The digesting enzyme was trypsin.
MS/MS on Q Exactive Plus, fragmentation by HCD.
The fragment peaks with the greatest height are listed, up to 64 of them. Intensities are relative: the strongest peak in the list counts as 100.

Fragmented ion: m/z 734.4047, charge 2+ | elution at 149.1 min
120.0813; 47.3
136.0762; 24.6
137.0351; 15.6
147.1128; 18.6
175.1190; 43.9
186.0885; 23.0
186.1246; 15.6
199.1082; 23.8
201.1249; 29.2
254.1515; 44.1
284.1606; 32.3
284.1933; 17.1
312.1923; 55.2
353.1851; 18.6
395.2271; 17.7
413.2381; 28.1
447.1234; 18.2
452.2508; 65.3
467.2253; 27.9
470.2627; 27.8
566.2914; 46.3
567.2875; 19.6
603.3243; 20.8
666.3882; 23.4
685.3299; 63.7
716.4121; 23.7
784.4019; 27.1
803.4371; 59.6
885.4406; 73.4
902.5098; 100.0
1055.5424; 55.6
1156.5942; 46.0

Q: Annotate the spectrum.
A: 175.1190 -> y1 +R, 603.3243 -> y4 +EWL, 716.4121 -> y5 +L, 803.4371 -> y6 +S, 902.5098 -> y7 +V, 353.1851 -> b4, 467.2253 -> b5 +N, 566.2914 -> b6 +V, 254.1515 -> a3

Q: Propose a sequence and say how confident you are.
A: (pyro)-QGLANVVSLEWLR
Match confidence: 99%